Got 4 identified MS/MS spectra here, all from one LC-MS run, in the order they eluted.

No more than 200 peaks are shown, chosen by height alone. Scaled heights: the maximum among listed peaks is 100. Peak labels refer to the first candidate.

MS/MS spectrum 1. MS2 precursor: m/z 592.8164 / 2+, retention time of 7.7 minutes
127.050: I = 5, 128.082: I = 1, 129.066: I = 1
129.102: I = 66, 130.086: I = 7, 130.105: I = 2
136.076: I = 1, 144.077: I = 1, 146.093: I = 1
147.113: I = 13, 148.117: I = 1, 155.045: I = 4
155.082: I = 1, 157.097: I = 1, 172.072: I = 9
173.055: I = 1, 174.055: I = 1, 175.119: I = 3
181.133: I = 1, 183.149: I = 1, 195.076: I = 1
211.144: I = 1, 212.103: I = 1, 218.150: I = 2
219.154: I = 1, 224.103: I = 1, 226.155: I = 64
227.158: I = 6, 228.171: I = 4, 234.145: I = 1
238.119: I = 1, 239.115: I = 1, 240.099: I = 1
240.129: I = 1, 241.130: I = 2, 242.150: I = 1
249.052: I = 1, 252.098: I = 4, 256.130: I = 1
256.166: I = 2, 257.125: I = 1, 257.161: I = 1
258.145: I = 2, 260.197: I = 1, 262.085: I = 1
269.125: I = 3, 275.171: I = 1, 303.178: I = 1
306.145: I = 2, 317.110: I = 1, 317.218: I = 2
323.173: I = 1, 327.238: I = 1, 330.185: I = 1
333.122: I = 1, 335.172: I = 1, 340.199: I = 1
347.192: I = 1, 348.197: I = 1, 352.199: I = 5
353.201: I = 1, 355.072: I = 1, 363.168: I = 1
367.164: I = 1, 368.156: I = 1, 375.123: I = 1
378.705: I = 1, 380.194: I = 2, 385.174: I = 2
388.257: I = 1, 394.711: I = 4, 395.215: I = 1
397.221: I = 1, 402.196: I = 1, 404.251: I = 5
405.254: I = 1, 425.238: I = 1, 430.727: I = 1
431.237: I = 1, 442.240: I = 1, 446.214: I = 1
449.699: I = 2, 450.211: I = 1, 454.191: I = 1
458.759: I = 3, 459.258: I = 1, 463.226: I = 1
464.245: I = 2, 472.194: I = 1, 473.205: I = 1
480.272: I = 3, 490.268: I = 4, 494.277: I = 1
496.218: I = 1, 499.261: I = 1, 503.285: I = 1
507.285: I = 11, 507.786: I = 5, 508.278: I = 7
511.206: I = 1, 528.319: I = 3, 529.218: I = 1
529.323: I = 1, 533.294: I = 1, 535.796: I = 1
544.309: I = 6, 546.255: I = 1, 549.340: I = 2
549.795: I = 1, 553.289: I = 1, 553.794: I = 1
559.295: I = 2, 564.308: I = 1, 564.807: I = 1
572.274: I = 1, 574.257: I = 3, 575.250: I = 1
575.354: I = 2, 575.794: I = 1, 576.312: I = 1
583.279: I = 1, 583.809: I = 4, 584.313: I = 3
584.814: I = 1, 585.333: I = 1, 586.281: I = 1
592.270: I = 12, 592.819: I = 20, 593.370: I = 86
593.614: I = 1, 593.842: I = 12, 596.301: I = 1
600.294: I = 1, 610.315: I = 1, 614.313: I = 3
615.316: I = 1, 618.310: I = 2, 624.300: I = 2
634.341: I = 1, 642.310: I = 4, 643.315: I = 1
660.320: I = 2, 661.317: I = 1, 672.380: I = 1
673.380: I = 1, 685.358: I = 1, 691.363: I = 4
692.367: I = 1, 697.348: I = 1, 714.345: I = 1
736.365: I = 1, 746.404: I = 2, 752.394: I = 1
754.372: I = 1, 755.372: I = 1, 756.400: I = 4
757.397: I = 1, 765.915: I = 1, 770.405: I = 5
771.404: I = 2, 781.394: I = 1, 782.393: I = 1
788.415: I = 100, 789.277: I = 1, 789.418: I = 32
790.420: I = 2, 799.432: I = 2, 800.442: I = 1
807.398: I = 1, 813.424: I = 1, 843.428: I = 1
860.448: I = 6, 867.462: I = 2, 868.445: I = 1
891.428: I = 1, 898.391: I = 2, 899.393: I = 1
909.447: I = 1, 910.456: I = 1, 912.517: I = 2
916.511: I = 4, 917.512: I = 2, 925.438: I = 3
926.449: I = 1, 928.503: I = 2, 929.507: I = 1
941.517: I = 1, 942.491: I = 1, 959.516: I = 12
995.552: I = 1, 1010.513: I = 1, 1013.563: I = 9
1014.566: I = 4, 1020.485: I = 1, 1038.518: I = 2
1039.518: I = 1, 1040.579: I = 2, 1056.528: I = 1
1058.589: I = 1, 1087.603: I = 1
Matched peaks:
mz,ion
147.113,y(1)
260.197,y(2)
317.218,y(3)
404.251,y(4)
533.294,y(5)
634.341,y(6)
691.363,y(7)
788.415,y(8)
394.711,y(8)^2
916.511,y(9)
458.759,y(9)^2
1013.563,y(10)
507.285,y(10)^2
564.308,y(11)^2
172.072,b(2)
269.125,b(3)
397.221,b(4)
494.277,b(5)
925.438,b(10)
463.226,b(10)^2
1038.518,b(11)
129.102,y(1)-H2O
130.086,y(1)-NH3
770.405,y(8)-H2O
995.552,y(10)-H2O
155.045,b(2)-NH3
252.098,b(3)-NH3
380.194,b(4)-NH3
144.077,a(2)
241.130,a(3)
583.809,prec-H2O^2
592.819,prec^2
155.082,int(PG)
212.103,int(NP)
226.155,int(PK)
238.119,int(PGT-H2O)
256.130,int(PGT)
258.145,int(SGL)
340.199,int(NPK)
385.174,int(PGTE)
130.105,y(1)-H2O M+1
148.117,y(1) M+1
227.158,int(PK) M+1
395.215,y(8)^2 M+1
405.254,y(4) M+1
459.258,y(9)^2 M+1
507.786,y(10)^2 M+1
564.807,y(11)^2 M+1
584.313,prec-H2O^2 M+1
584.814,prec-H2O^2 M+2
692.367,y(7) M+1
771.404,y(8)-H2O M+1
789.418,y(8) M+1
790.420,y(8) M+2
917.512,y(9) M+1
926.449,b(10) M+1
1014.566,y(10) M+1
1039.518,b(11) M+1
Interpretation: GNPKPGTESGLK (0.99)
Calculated monoisotopic mass: 1183.6197 Da; Backbone bonds with an ion: 11 of 11; Measured neutral mass: 1183.618 Da; Stretches of unproven order: none

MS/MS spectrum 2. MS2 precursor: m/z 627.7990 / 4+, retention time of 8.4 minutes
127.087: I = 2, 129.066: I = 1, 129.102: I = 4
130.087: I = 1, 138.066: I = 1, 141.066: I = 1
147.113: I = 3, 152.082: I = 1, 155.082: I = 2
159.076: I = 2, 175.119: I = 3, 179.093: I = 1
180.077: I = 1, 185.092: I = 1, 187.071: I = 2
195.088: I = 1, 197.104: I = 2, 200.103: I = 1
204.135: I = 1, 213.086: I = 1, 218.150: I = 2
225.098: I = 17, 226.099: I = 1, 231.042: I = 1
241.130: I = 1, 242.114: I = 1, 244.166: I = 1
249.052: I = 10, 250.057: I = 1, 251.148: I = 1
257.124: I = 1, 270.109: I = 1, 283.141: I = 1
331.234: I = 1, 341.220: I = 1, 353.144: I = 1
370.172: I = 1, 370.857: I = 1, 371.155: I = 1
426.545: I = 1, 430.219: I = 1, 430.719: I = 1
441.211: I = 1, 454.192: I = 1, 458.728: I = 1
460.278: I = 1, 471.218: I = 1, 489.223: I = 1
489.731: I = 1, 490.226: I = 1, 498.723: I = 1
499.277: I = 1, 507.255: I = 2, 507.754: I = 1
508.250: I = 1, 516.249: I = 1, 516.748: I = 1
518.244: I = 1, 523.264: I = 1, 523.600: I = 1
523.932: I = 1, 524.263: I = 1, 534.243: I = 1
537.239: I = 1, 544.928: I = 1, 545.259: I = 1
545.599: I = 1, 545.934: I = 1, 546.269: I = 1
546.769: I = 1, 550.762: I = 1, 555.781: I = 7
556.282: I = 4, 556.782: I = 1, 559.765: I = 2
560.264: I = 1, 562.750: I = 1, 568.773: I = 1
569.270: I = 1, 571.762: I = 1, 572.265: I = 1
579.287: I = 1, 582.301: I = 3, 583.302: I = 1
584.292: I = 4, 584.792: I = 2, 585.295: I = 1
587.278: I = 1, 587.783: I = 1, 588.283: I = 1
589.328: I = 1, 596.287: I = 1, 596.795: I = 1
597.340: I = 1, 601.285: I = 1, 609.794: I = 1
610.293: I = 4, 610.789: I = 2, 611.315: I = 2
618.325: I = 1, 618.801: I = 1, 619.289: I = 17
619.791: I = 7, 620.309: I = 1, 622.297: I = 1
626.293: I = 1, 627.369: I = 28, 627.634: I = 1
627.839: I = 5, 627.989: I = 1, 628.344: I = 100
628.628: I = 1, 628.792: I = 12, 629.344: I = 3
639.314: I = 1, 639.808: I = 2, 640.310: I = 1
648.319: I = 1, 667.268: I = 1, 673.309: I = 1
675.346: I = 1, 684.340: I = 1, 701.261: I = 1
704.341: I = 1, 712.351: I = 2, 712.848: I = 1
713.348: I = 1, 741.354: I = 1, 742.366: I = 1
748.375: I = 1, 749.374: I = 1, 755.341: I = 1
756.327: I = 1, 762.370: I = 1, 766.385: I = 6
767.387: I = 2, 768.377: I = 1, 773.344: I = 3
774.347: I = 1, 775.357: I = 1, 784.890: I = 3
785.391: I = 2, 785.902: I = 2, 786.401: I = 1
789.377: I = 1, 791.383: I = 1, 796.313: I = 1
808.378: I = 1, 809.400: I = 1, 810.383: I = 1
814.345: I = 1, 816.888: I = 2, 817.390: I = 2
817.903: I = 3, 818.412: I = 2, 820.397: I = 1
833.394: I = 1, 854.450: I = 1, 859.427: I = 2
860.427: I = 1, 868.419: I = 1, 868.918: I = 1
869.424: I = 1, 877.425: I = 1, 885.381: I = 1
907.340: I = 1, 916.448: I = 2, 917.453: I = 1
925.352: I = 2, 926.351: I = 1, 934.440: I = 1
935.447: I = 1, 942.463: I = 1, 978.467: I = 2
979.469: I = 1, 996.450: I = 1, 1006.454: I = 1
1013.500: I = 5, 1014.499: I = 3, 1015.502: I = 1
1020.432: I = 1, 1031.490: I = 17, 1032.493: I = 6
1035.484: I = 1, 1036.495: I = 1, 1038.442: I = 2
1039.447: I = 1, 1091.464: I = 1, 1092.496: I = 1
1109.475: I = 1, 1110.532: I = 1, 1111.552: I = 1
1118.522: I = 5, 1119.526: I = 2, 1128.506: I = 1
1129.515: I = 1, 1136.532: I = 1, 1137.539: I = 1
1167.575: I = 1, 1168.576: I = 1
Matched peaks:
mz,ion
175.119,y(1)
618.325,y(5)
675.346,y(6)
762.370,y(7)
859.427,y(8)
430.219,y(8)^2
916.448,y(9)
458.728,y(9)^2
1013.500,y(10)
507.255,y(10)^2
555.781,y(11)^2
370.857,y(11)^3
1167.575,y(12)
584.292,y(12)^2
648.319,y(13)^2
712.351,y(15)^2
791.383,y(17)^2
868.419,y(19)^2
579.287,y(19)^3
622.297,y(20)^3
187.071,b(2)
587.278,b(6)
773.344,b(8)
571.762,b(13)^2
639.314,y(13)-H2O^2
639.808,y(13)-NH3^2
270.109,b(3)-H2O
569.270,b(6)-H2O
498.723,b(11)-H2O^2
534.243,b(12)-H2O^2
562.750,b(13)-H2O^2
159.076,a(2)
200.103,int(AGA)
242.114,int(PGS)
257.124,int(GAQ)
283.141,int(QGP)
370.172,int(PGSAG)
371.155,int(EPGS)
441.211,int(PGSAGA)
430.719,y(8)^2 M+1
507.754,y(10)^2 M+1
556.282,y(11)^2 M+1
556.782,y(11)^2 M+2
584.792,y(12)^2 M+1
585.295,y(12)^2 M+2
588.283,b(6) M+1
640.310,y(13)-NH3^2 M+1
712.848,y(15)^2 M+1
713.348,y(15)^2 M+2
774.347,b(8) M+1
775.357,b(8) M+2
860.427,y(8) M+1
868.918,y(19)^2 M+1
869.424,y(19)^2 M+2
917.453,y(9) M+1
1014.499,y(10) M+1
1015.502,y(10) M+2
1168.576,y(12) M+1
Interpretation: GETGNKGEPGSAGAQGPPGPSGEEGKR (0.99)
Calculated monoisotopic mass: 2507.1637 Da; Backbone bonds with an ion: 17 of 26; Measured neutral mass: 2507.167 Da; Stretches of unproven order: G1-E2, T3-K6, P9-G10, S11-A12, E23-K26

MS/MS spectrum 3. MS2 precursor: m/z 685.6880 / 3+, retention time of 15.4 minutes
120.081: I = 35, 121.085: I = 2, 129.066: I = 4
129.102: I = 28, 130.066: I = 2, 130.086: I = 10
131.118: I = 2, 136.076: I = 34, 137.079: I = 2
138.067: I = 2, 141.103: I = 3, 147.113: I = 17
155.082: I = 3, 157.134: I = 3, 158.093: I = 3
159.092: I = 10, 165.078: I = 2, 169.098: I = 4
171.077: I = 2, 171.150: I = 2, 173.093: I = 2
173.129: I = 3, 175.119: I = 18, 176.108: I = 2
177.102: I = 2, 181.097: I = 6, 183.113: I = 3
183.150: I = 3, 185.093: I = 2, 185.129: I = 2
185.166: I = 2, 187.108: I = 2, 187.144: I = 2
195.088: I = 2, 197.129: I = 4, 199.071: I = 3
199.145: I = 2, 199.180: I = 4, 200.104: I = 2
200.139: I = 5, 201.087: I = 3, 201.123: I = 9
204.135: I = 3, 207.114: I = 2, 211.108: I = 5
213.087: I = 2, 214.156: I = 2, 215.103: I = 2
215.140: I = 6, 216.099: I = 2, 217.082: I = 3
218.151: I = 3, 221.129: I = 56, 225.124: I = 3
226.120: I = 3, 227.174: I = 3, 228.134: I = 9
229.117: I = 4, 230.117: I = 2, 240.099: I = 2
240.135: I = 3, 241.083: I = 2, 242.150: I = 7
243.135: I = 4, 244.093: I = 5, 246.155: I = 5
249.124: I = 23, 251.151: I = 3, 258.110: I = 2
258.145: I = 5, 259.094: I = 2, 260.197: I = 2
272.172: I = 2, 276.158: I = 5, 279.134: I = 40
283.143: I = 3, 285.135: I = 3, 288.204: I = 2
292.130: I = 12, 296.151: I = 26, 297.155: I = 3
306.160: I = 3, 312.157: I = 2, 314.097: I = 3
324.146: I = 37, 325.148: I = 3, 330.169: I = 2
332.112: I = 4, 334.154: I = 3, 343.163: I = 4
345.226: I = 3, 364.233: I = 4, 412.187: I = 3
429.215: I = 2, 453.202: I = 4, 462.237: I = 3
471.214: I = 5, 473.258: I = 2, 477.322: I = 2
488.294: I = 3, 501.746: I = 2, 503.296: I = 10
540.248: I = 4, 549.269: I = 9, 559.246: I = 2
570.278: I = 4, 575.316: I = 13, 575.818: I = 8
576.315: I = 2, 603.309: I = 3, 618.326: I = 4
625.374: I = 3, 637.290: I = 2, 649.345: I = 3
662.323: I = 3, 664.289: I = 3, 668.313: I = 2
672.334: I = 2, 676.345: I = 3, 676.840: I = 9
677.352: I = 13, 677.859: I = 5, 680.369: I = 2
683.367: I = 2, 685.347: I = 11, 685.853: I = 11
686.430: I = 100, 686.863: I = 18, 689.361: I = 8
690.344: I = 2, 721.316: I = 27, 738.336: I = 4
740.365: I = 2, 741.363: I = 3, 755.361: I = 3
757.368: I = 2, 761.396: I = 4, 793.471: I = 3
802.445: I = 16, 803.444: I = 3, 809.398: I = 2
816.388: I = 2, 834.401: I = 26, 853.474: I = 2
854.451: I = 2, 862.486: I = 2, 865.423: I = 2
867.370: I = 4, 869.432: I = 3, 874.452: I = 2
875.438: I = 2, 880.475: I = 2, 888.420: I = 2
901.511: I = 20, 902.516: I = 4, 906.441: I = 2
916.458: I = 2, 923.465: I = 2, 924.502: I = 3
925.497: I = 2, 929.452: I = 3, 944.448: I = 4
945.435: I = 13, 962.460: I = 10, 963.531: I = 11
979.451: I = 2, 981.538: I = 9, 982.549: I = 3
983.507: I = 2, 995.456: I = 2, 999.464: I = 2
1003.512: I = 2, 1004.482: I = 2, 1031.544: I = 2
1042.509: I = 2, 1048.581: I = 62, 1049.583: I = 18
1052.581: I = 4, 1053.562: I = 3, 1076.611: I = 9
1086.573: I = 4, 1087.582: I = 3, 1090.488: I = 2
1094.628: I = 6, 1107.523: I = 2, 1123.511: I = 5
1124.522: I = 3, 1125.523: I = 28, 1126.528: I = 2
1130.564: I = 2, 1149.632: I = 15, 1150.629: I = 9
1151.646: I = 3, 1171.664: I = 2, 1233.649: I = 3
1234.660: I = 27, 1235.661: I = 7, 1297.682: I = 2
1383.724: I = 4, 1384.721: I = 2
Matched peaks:
mz,ion
147.113,y(1)
276.158,y(2)
625.374,y(5)
853.474,y(7)
924.502,y(8)
981.538,y(9)
1052.581,y(10)
1149.632,y(11)
575.316,y(11)^2
1383.724,y(13)
228.134,b(2)
343.163,b(3)
559.246,b(5)
672.334,b(6)
129.102,y(1)-H2O
130.086,y(1)-NH3
258.145,y(2)-H2O
130.066,y(2)-NH3^2
963.531,y(9)-H2O
683.367,y(13)-H2O^2
211.108,b(2)-NH3
412.187,b(4)-H2O
888.420,b(8)-H2O
200.139,a(2)
120.081,imm. F
121.085,imm. F M+1
575.818,y(11)^2 M+1
576.315,y(11)^2 M+2
982.549,y(9) M+1
1150.629,y(11) M+1
1384.721,y(13) M+1
Interpretation: VQDSEISFPAGAEVHVLEK (0.99)
Calculated monoisotopic mass: 2054.0320 Da; Backbone bonds with an ion: 12 of 18; Measured neutral mass: 2054.042 Da; Stretches of unproven order: V1-Q2, S4-E5, S7-F8, E13-V14, H15-L17

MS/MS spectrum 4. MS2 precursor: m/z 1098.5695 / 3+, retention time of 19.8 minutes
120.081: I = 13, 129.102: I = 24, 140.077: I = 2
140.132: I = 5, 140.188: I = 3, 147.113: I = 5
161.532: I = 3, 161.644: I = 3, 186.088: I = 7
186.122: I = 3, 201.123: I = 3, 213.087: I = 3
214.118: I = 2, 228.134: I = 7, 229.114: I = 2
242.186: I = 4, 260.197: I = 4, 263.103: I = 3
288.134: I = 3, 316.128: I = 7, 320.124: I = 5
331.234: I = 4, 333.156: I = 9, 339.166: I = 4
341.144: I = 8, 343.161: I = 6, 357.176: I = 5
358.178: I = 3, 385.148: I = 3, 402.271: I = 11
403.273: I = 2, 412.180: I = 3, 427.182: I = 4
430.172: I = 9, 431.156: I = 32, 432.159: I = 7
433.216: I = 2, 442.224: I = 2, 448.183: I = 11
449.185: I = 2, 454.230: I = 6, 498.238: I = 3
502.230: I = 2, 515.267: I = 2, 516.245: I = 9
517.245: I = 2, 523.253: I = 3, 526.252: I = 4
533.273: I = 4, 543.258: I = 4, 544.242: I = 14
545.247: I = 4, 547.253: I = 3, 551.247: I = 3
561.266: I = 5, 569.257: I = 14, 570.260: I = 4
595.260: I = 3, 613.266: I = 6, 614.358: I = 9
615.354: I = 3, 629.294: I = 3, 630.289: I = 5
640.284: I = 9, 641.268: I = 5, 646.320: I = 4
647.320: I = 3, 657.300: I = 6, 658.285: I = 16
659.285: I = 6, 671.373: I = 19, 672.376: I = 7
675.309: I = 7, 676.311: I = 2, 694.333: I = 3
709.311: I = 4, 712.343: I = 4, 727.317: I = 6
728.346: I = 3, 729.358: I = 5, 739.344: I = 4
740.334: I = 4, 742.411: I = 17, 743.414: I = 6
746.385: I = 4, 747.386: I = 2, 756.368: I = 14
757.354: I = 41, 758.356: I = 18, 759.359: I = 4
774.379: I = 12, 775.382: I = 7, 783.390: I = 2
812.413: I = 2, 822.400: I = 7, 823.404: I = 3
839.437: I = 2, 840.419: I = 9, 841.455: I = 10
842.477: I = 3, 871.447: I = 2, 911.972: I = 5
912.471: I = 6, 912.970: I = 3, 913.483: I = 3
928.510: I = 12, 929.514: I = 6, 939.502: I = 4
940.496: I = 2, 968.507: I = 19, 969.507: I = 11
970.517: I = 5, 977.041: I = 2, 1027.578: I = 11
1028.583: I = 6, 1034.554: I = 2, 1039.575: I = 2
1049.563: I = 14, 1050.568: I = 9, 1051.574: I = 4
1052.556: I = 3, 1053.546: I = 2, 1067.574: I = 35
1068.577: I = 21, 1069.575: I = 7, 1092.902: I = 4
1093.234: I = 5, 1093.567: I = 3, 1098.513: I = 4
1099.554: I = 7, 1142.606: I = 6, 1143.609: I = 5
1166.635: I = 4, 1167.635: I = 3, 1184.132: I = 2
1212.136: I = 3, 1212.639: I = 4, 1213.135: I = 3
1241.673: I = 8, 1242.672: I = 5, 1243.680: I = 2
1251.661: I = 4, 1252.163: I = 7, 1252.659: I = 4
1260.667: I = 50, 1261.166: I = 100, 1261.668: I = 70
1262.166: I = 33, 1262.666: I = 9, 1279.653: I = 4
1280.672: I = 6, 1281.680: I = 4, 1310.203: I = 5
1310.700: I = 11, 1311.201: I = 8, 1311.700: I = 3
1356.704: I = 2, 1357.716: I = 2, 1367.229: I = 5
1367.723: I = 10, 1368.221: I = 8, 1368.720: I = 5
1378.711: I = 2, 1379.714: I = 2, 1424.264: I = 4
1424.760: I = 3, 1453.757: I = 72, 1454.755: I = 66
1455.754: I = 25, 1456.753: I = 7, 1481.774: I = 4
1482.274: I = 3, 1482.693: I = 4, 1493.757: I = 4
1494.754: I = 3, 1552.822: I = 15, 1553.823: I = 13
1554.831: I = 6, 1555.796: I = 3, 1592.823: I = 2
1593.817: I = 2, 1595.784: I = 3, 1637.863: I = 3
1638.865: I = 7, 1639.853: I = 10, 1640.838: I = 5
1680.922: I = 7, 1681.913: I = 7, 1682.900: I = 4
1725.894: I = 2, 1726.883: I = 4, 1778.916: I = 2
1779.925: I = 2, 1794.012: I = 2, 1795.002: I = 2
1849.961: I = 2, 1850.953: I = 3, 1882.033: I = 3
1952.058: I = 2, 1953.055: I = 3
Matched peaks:
mz,ion
147.113,y(1)
260.197,y(2)
331.234,y(3)
402.271,y(4)
671.373,y(7)
742.411,y(8)
928.510,y(10)
1027.578,y(11)
1142.606,y(12)
1241.673,y(13)
1356.704,y(14)
1453.757,y(15)
1552.822,y(16)
1680.922,y(17)
1794.012,y(18)
1952.058,y(20)
1212.136,y(25)^2
1260.667,y(26)^2
1310.203,y(27)^2
1367.229,y(28)^2
186.088,b(2)
333.156,b(3)
448.183,b(4)
561.266,b(5)
675.309,b(6)
774.379,b(7)
129.102,y(1)-H2O
242.186,y(2)-H2O
1251.661,y(26)-H2O^2
316.128,b(3)-NH3
430.172,b(4)-H2O
431.156,b(4)-NH3
543.258,b(5)-H2O
544.242,b(5)-NH3
657.300,b(6)-H2O
658.285,b(6)-NH3
756.368,b(7)-H2O
757.354,b(7)-NH3
1482.693,b(15)-H2O
1595.784,b(16)-H2O
911.972,b(18)-H2O^2
533.273,a(5)
647.320,a(6)
746.385,a(7)
1092.902,prec-NH3^3
186.122,int(NV-CO)
201.123,int(SL)
213.087,int(PD)
214.118,int(NV)
228.134,int(LN)
263.103,int(FD)
320.124,int(GFD)
341.144,int(PGGE)
343.161,int(DLN)
357.176,int(GGEI)
427.182,int(PDVD)
454.230,int(PGGEI)
526.252,int(PDVDV)
569.257,int(PGGEID)
120.081,imm. F
403.273,y(4) M+1
432.159,b(4)-NH3 M+1
449.185,b(4) M+1
545.247,b(5)-NH3 M+1
570.260,int(PGGEID) M+1
659.285,b(6)-NH3 M+1
672.376,y(7) M+1
676.311,b(6) M+1
743.414,y(8) M+1
747.386,a(7) M+1
758.356,b(7)-NH3 M+1
759.359,b(7)-NH3 M+2
775.382,b(7) M+1
912.471,b(18)-H2O^2 M+1
912.970,b(18)-H2O^2 M+2
929.514,y(10) M+1
1028.583,y(11) M+1
1093.234,prec-NH3^3 M+1
1093.567,prec-NH3^3 M+2
1143.609,y(12) M+1
1212.639,y(25)^2 M+1
1213.135,y(25)^2 M+2
1242.672,y(13) M+1
1243.680,y(13) M+2
1252.163,y(26)-H2O^2 M+1
1252.659,y(26)-H2O^2 M+2
1261.166,y(26)^2 M+1
1261.668,y(26)^2 M+2
1262.166,y(26)^2 M+3
1310.700,y(27)^2 M+1
1311.201,y(27)^2 M+2
1311.700,y(27)^2 M+3
1357.716,y(14) M+1
1367.723,y(28)^2 M+1
1368.221,y(28)^2 M+2
1368.720,y(28)^2 M+3
1454.755,y(15) M+1
1455.754,y(15) M+2
1456.753,y(15) M+3
1553.823,y(16) M+1
1554.831,y(16) M+2
1681.913,y(17) M+1
1795.002,y(18) M+1
1953.055,y(20) M+1
Interpretation: QGFDLNVPGGEIDASLKVPDVDVSVAGPDAALK (0.99)
Calculated monoisotopic mass: 3292.6827 Da; Backbone bonds with an ion: 23 of 32; Measured neutral mass: 3292.687 Da; Stretches of unproven order: Q1-G2, G9-D13, A14-S15, S24-V25, G27-D29

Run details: Conditions of this sample: strain: H9c2. Digestion enzyme: trypsin. Fragmentation used: HCD.